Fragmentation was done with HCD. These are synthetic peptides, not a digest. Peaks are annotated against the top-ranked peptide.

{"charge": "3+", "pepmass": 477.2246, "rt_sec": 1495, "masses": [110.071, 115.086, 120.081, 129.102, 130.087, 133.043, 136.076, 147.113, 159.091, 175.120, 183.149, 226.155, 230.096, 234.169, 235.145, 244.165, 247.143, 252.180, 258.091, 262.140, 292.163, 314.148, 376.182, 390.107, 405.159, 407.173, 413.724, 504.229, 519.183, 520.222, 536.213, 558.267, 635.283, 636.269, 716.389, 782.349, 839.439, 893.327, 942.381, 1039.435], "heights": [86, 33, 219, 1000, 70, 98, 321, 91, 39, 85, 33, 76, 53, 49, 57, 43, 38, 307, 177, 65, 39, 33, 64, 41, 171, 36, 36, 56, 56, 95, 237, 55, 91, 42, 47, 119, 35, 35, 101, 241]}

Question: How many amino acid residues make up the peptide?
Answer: Length: 11 residues.

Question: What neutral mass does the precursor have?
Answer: 1428.652 Da = 3 × (m/z − 1.00728).

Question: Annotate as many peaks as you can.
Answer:
imm. F 120.081
y1-H2O 129.102
y1-NH3 130.087
imm. C(cam) 133.043
imm. Y 136.076
y1 147.113
a2 235.145
y2 262.140
y3 376.182
internal C[Carbamidomethyl]ND 390.107
internal PC[Carbamidomethyl]F 405.159
internal C[Carbamidomethyl]FV 407.173
internal PC[Carbamidomethyl]FV 504.229
y4-NH3 519.183
y8++ 520.222
y4 536.213
y5 635.283
y6 782.349
y7 942.381
y8 1039.435

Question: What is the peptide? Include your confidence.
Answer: VYKPC[Carbamidomethyl]FVC[Carbamidomethyl]NDK
Probability: 99%
Other contenders: none in contention